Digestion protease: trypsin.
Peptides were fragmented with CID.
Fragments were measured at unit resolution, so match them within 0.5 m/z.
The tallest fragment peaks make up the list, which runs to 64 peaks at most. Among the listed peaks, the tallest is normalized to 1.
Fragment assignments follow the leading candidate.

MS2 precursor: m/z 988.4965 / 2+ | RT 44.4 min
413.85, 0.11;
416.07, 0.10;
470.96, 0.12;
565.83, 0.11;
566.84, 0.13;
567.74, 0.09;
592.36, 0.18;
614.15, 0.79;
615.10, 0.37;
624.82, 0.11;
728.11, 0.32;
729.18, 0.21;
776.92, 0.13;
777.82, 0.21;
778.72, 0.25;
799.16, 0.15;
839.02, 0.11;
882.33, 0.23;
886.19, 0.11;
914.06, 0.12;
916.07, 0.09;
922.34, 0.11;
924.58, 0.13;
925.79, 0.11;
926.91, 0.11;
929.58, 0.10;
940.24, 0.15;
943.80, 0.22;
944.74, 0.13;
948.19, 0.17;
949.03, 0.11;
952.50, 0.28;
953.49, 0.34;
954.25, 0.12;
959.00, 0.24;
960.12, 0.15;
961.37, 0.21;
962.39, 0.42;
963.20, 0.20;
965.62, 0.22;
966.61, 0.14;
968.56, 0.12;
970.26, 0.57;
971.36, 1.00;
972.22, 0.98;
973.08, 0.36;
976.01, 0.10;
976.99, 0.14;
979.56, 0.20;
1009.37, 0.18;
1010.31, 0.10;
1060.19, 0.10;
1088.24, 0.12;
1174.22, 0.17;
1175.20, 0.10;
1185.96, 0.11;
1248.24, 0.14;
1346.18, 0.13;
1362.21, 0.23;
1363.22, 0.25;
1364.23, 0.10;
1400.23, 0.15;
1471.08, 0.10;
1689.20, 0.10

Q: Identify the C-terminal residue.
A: Arginine, R.

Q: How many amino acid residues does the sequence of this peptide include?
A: 18 amino acid residues.

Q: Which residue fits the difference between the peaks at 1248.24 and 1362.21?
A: Difference 113.97, in line with asparagine (N) (residue mass 114.04).

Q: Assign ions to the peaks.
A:
416.07	y3
614.15	y5
615.10	y5 iso1
728.11	y6
799.16	y7
882.33	y16++
886.19	y8
1174.22	y11
1175.20	y11 iso1
1248.24	b12
1362.21	b13

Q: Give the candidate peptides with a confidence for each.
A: LVAEFNQSNSSANPTQLR - good, 90%; alternatively LIADFNQSNSSANPTQLR - speculative, 10%
Another sequence also explains some of the peaks.

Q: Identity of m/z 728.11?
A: m/z 728.11 is labelled y6, which refers to the last 6 residues (NPTQLR), charge 1+.

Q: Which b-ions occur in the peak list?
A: b12 and b13.

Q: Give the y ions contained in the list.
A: y3, y5, y6, y7, y8, y11 and y16.

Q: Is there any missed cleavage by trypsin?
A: None present.